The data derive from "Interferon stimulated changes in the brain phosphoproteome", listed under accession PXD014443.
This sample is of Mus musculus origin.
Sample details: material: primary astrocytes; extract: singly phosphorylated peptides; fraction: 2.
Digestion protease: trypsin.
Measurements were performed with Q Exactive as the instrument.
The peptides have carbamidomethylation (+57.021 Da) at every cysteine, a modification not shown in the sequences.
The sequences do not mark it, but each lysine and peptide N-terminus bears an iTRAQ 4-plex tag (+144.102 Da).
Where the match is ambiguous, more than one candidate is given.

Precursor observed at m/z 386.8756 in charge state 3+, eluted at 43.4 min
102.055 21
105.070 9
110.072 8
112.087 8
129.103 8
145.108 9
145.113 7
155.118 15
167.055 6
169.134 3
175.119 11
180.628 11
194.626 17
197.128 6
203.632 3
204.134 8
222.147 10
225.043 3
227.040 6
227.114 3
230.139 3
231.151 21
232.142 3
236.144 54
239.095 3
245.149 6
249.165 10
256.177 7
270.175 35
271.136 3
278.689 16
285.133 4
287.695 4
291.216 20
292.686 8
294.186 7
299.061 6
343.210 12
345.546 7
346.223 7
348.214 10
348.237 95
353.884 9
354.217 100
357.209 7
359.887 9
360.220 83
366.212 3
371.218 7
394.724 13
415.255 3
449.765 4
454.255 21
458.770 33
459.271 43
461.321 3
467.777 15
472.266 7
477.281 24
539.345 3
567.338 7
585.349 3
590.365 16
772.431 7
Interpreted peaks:
291.22: y(1)+ +K
348.24: y(2)+ +G
477.28: y(3)+ +E
590.37: y(4)+ +L
232.14: b(1)+ +S
194.63: b(2)++ +R
285.13: b(3)++ +T(+79.97)
459.27: y(3)-H2O+
230.14: y(3)-H2O++
415.26: y(6)-H3PO4++
371.22: b(2)-NH3+
236.14: b(3)-H3PO4++
292.69: b(4)-H3PO4++
357.21: b(5)-H3PO4++
354.22: prec-H3PO4+++
102.06: immonium E
112.09: immonium R-NH3
145.11: whole tag
Top hit: SRT(+79.97)LEGK
How sure: 99%
Next best: none in contention
Modifications: phosphorylation on T3
Precursor error: +0.0 ppm
Cleavages seen: 6 of 6
Protein match: Negative elongation factor E (Nelfe, P19426)
Residues: 89-95
Measured neutral mass: 1157.605 Da
Residues the ladder does not order: none